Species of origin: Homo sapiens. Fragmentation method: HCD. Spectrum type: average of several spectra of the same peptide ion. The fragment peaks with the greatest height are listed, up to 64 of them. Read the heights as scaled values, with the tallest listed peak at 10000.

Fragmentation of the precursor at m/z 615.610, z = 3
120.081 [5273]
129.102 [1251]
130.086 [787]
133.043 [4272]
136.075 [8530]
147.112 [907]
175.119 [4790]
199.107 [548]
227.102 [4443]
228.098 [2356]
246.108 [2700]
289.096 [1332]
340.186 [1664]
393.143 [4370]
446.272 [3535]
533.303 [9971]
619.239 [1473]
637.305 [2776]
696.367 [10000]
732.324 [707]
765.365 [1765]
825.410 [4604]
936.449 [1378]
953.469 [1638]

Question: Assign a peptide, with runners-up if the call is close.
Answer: TSGM[+15.9949]PEIC[+57.0215]QEYSGTLR (firm)

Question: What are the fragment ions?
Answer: 133.043: imm C(cam); 136.075: imm Y; 175.119: y1; 199.107: internal PE-CO; 227.102: internal PE; 228.098: b3-H2O; 246.108: b3; 289.096: internal C[+57.0215]Q; 340.186: internal PEI; 393.143: b4; 446.272: y4; 533.303: y5; 619.239: b6; 696.367: y6; 732.324: b7; 825.410: y7; 936.449: y8-NH3; 953.469: y8

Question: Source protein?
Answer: Desmoglein-1 (DSG1, Q02413), residues 662 to 677.

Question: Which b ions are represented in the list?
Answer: b3, b4, b6 and b7.

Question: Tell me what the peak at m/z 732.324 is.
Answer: That's b7 at m/z 732.324, in other words the first 7 residues (TSGMPEI), charge 1+.